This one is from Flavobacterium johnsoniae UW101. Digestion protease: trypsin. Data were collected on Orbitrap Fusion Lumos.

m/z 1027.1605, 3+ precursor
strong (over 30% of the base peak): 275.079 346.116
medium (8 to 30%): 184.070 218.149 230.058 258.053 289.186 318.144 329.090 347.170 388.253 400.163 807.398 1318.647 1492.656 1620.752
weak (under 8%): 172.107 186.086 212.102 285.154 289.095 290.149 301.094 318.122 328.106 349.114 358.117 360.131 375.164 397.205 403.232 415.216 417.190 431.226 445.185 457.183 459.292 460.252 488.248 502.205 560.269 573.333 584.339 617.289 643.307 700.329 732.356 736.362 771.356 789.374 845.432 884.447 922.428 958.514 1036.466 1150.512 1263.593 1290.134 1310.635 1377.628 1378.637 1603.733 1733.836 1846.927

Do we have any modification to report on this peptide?
Yes, as follows: carbamidomethylation on C1 and dioxidation on M23.

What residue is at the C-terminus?
Lysine, written K.

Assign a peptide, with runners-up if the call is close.
C[+57.0215]NAVGPGYIETALLKDNLNNDAM[+31.9898]NAVAAK (90%)

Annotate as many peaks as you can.
y2	218.149
y3	289.186
y4	388.253
y5	459.292
y6	573.333
y7	736.362
y8	807.398
y9	922.428
y10	1036.466
y11	1150.512
y12	1263.593
y13	1377.628
y14	1492.656
y15	1620.752
y16	1733.836
y17	1846.927
b2	275.079
b3	346.116
b4	445.185
b5	502.205
y15-NH3	1603.733
b2-NH3	258.053
b3-H2O	328.106
b3-NH3	329.090
a3	318.122
a4	417.190
internal NA	186.086
internal GPG	212.102
internal NAV	285.154
internal PGY	318.144
internal AM[+31.9898]N	349.114
internal GPGY	375.164
internal IETA	415.216
internal PGYI	431.226
internal PGYIE	560.269
y13 isotope	1378.637